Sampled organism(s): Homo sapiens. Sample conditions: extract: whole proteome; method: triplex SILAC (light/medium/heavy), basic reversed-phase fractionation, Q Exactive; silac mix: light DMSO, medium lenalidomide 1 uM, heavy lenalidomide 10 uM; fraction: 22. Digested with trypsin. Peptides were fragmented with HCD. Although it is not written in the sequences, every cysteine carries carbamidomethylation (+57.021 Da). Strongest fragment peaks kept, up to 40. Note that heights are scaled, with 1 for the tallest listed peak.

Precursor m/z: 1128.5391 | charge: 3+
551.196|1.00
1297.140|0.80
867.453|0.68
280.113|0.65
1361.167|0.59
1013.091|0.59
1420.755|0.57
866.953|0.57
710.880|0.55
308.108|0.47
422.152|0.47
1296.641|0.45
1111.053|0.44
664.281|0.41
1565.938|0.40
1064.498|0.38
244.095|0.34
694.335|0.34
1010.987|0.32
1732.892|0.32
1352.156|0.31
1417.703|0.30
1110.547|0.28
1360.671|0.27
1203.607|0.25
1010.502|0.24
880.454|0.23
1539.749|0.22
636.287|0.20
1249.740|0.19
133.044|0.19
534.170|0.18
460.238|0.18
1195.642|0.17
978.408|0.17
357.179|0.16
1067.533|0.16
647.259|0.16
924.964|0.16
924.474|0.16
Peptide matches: {"CFNEIQGESVSLGDDPSQPQTTINKEQFSK": 0.90}
Formula: C143H223N39O54S; Calculated mass: 3382.5623 Da; Intensity explained: 78%; Protein: Histone acetyltransferase p300 (EP300, Q09472); Order not fixed by the main ion series: C1-F2, G7-E8, S9-V10, S11-L12, G13-D14, P16-Q18, P19-Q20, T21-I23, N24-K30
Peak annotations: 551.196 (b4) | 1297.140 (y24(2+) M+1) | 867.453 (y15(2+) M+1) | 280.113 (a2) | 1361.167 (y25(2+) M+1) | 1420.755 (y12) | 866.953 (y15(2+)) | 710.880 (y12(2+)) | 308.108 (b2) | 422.152 (b3) | 1296.641 (y24(2+)) | 1111.053 (y20(2+) M+1) | 664.281 (b5) | 244.095 (internal NE) | 1732.892 (y15) | 1352.156 (y25-NH3(2+)) | 1110.547 (y20(2+)) | 1360.671 (y25(2+)) | 1203.607 (y22(2+)) | 1010.502 (y18(2+)) | 880.454 (y7) | 636.287 (a5) | 133.044 (a1) | 534.170 (b4-NH3) | 1195.642 (y10) | 978.408 (b8) | 357.179 (internal NEI) | 647.259 (b5-NH3) | 924.474 (y16(2+))